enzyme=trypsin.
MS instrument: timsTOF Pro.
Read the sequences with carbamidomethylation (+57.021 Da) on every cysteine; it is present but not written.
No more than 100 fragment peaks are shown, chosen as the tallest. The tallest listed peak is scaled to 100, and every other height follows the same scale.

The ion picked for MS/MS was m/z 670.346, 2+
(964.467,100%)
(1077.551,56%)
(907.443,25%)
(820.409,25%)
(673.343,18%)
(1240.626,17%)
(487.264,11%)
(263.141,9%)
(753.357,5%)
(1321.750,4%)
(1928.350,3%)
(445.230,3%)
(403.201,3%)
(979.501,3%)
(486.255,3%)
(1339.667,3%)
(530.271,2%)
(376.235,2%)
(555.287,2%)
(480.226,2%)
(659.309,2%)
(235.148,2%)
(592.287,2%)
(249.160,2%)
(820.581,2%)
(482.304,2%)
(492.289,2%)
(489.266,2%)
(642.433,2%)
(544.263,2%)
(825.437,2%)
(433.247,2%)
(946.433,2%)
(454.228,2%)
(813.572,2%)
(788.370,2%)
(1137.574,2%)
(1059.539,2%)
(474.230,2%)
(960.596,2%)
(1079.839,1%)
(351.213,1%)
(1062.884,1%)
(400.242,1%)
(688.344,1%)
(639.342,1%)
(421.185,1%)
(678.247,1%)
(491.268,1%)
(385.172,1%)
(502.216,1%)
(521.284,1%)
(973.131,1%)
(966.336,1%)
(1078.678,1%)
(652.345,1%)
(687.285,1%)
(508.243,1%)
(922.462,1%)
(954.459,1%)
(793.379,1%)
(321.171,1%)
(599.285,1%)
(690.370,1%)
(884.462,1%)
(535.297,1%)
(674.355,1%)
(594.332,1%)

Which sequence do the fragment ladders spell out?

Precursor at m/z 670.346 and 2+, hence neutral mass 1338.677 Da.

y series read C-terminus first; origin at water plus a proton (19.018):
y 487.264: +468.246 = an unassigned stretch
y 673.343: +186.079 = W
y 820.409: +147.066 = F
y 907.443: +87.034 = S
y 964.467: +57.024 = G
y 1077.551: +113.084 = L/I
y 1240.626: +163.075 = Y
Last y ion to whole peptide (MH+): 99.06 = V

b series, read from the N-terminus, starting from a proton (1.007):
b2 263.141: +262.134 = perhaps V + Y (order unknown)
b4 433.247: +170.106 = perhaps A + V, or G + L/I (order unknown)

These singly charged ions give only part of the sequence: VYLGSFW{468.246}. I and L are not distinguished.

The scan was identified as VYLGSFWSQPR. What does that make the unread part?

Gap 468.246 -> SQPR (468.244)
The peptide's calculated mass is 1338.672 Da.

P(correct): 0.99
Explained peaks: 487.264 -> y4, 673.343 -> y5, 820.409 -> y6, 907.443 -> y7, 454.228 -> y7++, 964.467 -> y8, 1077.551 -> y9, 1240.626 -> y10, 263.141 -> b2, 433.247 -> b4, 474.230 -> y8-NH3++, 1059.539 -> y9-H2O, 530.271 -> y9-H2O++, 922.462 -> b8-H2O, 235.148 -> a2, 421.185 -> int SFW